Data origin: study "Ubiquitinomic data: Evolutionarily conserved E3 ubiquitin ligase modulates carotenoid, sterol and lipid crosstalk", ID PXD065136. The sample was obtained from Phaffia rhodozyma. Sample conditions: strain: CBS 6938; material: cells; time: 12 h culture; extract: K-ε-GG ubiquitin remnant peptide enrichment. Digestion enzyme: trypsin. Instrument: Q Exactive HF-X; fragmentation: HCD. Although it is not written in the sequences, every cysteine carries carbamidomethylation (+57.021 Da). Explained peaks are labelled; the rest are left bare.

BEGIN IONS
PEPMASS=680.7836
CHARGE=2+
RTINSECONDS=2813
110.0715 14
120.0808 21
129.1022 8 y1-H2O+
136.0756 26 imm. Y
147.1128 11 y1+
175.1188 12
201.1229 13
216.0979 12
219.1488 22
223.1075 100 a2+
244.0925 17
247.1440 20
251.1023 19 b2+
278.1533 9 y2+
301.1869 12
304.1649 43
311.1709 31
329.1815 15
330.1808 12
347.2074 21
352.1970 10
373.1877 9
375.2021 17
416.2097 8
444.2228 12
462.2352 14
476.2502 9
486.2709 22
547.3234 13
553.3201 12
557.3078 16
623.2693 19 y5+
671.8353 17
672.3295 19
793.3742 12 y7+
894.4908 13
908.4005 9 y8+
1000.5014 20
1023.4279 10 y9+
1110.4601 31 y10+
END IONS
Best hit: SYSDDGISEEMK
Confidence: near certain, 99%
Chemical formula: C55H85N13O25S
Share of listed intensity explained: 35%
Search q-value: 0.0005
Source protein: Uncharacterized conserved protein (A0A0F7SU50)
Location: 140-151